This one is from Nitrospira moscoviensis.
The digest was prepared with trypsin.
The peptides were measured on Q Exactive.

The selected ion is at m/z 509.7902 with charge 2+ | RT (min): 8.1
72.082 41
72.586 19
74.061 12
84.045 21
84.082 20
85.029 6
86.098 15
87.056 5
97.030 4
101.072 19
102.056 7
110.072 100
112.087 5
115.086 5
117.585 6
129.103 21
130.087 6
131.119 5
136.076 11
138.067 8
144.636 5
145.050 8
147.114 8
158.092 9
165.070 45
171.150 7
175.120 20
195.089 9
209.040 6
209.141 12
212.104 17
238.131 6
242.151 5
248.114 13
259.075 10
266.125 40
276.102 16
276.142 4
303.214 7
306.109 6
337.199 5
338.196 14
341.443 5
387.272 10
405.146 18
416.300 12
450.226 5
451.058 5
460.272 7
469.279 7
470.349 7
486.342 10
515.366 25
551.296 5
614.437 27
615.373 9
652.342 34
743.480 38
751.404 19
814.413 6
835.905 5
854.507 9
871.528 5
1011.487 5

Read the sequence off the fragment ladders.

Precursor m/z = 509.7902, charge = 2+, neutral mass = 1017.566 Da.

y ions read from the C-terminal end; the starting point is water plus a proton (19.018):
y1 147.114: +128.096 = K
y2 303.214: +156.100 = R
y3 416.300: +113.086 = L/I
y4 515.366: +99.066 = V
y5 614.437: +99.071 = V
y6 743.480: +129.043 = E
y7 871.528: +128.048 = Q
Remaining mass between the last y ion and MH+: 147.05 = M(+15.99)

For the b series, read from the N-terminus and start from a proton (1.007):
b2 276.102: +275.095 = a mass that would fit M(+15.99) + Q
b3 405.146: +129.044 = E

Peptide match M[Oxidation]QEVVLRK; calc. mass 1017.564 Da. The ladders do not distinguish L from I.

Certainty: high, 99%
Peak identities:
y1	147.114
y2	303.214
y3	416.300
y4	515.366
y5	614.437
y6	743.480
y7	871.528
b2	276.102
b3	405.146
y1-18	129.103
y1-17	130.087
y7-17	854.507
b2-64	212.104
b2-17	259.075
immonium V	72.082
immonium E-18	84.045
immonium K-17	84.082
immonium L/I	86.098
immonium Q	101.072
immonium E	102.056
immonium R-17	112.087